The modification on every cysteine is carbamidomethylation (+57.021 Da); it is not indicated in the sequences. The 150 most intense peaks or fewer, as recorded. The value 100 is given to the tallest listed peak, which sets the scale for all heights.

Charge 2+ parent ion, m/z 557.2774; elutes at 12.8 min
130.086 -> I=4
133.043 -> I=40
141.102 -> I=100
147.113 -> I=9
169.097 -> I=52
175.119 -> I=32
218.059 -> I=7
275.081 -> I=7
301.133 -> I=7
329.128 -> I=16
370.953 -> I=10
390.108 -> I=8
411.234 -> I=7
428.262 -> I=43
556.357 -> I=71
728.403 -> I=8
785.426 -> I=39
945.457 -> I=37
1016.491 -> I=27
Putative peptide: PACGGDKPGVR
Estimated probability: 0.99
PTMs: only the fixed ones | Monoisotopic mass: 1112.5397 Da | Error: +0.5 ppm | Intensity explained: 82% | Cleavages seen: 6 of 10 | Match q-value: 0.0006 | Source protein: Aggrecan core protein (ACAN, F7C3C6) | Position in protein: 647-657 | Order not fixed by the main ion series: G5-K7, P8-V10
Annotation:
- y1+, 175.119
- y4+, 428.262
- y7+, 728.403
- y8+, 785.426
- y9+, 945.457
- y10+, 1016.491
- b2+, 169.097
- b3+, 329.128
- y4-NH3+, 411.234
- a2+, 141.102
- a3+, 301.133
- internal CG, 218.059
- internal CGG, 275.081
- internal CGGD, 390.108
- imm C(cam), 133.043

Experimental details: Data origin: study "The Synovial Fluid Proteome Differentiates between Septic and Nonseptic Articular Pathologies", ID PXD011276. Material from Equus caballus was analysed. Recorded for this sample: material: synovial fluid; health: osteochondrosis; extract: ProteoMiner low-abundance protein enrichment, on-bead tryptic digest. Protein digestion was performed with trypsin. Instrument | Q Exactive.